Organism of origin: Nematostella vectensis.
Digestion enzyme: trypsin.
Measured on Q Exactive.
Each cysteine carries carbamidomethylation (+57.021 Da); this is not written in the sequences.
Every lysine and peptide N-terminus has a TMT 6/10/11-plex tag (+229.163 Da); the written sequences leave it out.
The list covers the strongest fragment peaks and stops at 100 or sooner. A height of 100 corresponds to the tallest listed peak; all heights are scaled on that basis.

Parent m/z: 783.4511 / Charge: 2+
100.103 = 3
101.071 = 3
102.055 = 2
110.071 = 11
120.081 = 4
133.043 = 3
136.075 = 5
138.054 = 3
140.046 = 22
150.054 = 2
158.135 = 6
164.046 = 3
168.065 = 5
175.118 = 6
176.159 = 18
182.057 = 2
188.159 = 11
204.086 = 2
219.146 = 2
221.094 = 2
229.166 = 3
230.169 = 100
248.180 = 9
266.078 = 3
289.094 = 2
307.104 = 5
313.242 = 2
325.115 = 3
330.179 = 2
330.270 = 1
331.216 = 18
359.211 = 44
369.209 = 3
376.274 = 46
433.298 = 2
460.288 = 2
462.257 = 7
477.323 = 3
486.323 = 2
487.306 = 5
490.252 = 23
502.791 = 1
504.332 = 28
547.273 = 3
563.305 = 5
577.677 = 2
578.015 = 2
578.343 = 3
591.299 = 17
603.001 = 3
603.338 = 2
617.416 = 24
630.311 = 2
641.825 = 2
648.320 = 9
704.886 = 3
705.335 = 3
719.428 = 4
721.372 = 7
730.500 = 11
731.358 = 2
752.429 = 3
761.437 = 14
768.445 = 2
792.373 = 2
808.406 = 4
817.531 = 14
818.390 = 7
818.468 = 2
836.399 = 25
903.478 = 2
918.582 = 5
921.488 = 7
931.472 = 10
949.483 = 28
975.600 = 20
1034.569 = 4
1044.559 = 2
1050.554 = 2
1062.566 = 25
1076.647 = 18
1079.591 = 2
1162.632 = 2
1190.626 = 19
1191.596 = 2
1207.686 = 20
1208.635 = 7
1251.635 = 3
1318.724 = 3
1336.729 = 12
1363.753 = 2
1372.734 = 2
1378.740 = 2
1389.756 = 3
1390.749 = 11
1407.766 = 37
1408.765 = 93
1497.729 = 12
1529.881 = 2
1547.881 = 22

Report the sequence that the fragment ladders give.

The precursor has m/z 783.4511 and charge 2+, which gives a neutral mass of 1564.888 Da.

From the C-terminus, the y series, with water plus one proton (19.018) as its origin:
y1 376.274: +357.256 = K(+229.16)
y2 504.332: +128.058 = Q
y3 617.416: +113.084 = L/I
y4 730.500: +113.084 = L/I
y5 817.531: +87.031 = S
y6 918.582: +101.051 = T
y7 975.600: +57.018 = G
y8 1076.647: +101.047 = T
y9 1207.686: +131.039 = M
Remainder from the last y ion to MH+: 358.21 = E with the terminal +229.16

b series, read from the N-terminus, starting from a proton (1.007):
b1 359.211: +358.204 = E with the terminal +229.16
b2 490.252: +131.041 = M
b3 591.299: +101.047 = T
b4 648.320: +57.021 = G
b6 836.399: +188.079 = a mass that would fit G + M, or S + T
b7 949.483: +113.084 = L/I
b8 1062.566: +113.083 = L/I
b9 1190.626: +128.060 = Q
(MH+ - H2O) less the final b ion: 357.26 = K(+229.16)

The peptide in the match is EMTGTSLLQK, at 1564.890 Da by calculation. The steps do not tell L from I, so the letters chosen there are not shown by the ladders.

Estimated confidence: very high, 99%
Peaks accounted for:
376.274 → y1
504.332 → y2
617.416 → y3
730.500 → y4
817.531 → y5
918.582 → y6
975.600 → y7
1076.647 → y8
1207.686 → y9
359.211 → b1
490.252 → b2
591.299 → b3
648.320 → b4
836.399 → b6
949.483 → b7
1062.566 → b8
1190.626 → b9
486.323 → y2-H2O
487.306 → y2-NH3
630.311 → b4-H2O
731.358 → b5-H2O
818.390 → b6-H2O
931.472 → b7-H2O
1044.559 → b8-H2O
331.216 → a1
462.257 → a2
563.305 → a3
808.406 → a6
921.488 → a7
1034.569 → a8
1162.632 → a9
101.071 → Q immonium
102.055 → E immonium
230.169 → intact tag